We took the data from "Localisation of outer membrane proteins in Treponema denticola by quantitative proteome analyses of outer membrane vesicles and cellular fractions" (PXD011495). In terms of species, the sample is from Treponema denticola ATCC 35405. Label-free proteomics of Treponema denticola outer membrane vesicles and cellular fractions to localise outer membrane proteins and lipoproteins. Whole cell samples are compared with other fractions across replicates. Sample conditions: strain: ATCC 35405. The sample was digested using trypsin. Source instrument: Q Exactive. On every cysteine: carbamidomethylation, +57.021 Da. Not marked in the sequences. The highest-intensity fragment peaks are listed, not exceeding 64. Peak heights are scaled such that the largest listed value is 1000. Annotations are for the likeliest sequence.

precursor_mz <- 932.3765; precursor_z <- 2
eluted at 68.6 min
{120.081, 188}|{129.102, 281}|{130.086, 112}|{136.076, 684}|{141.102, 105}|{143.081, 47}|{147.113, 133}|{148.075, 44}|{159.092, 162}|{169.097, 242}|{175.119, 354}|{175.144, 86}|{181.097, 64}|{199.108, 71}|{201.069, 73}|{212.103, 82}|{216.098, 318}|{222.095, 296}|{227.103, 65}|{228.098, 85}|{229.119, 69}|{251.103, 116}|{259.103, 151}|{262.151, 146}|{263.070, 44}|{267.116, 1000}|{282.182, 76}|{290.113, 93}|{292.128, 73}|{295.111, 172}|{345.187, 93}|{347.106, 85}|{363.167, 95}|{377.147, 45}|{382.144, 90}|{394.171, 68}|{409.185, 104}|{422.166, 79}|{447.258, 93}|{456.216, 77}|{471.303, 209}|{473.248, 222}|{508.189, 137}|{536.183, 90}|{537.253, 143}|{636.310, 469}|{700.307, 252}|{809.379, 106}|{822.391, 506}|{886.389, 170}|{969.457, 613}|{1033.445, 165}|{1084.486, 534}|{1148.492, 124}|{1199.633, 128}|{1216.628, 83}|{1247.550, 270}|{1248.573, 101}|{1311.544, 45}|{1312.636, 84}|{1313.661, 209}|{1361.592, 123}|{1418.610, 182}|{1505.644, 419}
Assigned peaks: 120.081 = imm F; 136.076 = imm Y; 159.092 = imm W; 175.119 = y1; 259.103 = int SGN; 262.151 = y2; 267.116 = a2; 295.111 = b2; 345.187 = y3-CH4SO; 382.144 = b3; 409.185 = y3; 422.166 = int YSGN; 473.248 = y4-CH4SO; 536.183 = b5-NH3; 636.310 = y5-CH4SO; 700.307 = y5; 822.391 = y6-CH4SO; 886.389 = y6; 969.457 = y7-CH4SO; 1033.445 = y7; 1084.486 = y8-CH4SO; 1148.492 = y8; 1247.550 = y9-CH4SO; 1311.544 = y9; 1361.592 = y10-CH4SO; 1418.610 = y11-CH4SO; 1505.644 = y12-CH4SO
Plausible peptides:
1. MYSGNYDFWYQM(+15.99)SR	99%
PTMs: oxidation on M12 | Formula: C84H110N20O25S2 | Calculated monoisotopic mass: 1862.7392 Da | Precursor mass error: -0.4 ppm | Cleavages seen: 10 of 13 | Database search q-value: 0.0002 | Organism: Treponema denticola | Observed mass: 1862.738 Da | Order taken from the database: M1-Y2, G4-N5, Y10-Q11